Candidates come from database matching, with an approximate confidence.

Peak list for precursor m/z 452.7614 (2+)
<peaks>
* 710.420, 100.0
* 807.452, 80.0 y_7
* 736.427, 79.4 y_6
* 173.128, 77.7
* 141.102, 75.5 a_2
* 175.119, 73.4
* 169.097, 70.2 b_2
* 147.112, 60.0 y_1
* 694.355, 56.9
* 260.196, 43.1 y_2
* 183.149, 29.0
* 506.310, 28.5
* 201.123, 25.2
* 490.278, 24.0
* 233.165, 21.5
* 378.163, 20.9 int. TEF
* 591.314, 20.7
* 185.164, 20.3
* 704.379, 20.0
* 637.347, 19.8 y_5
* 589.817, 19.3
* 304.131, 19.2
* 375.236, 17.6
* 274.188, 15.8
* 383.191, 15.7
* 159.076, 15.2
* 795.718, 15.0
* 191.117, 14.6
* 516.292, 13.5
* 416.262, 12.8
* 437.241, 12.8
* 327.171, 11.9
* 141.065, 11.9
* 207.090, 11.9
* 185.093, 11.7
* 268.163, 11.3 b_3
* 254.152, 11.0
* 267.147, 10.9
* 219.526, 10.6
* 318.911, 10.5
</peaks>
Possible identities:
- PAVTEFIK (98%)
Monoisotopic mass: 903.5066 Da
Share of listed intensity explained: 38%
Bonds covered: 5 of 7
Neutral mass: 903.508 Da
Specificity: one end was not made by the enzyme

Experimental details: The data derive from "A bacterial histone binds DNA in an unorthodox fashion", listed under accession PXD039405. Recorded for this sample: organism: Bdellovibrio bacteriovorus; material: cells; extract: whole cell extract; method: Q Exactive, HCD, 120 min gradient. Digestion enzyme: trypsin. Method used for fragmentation: HCD.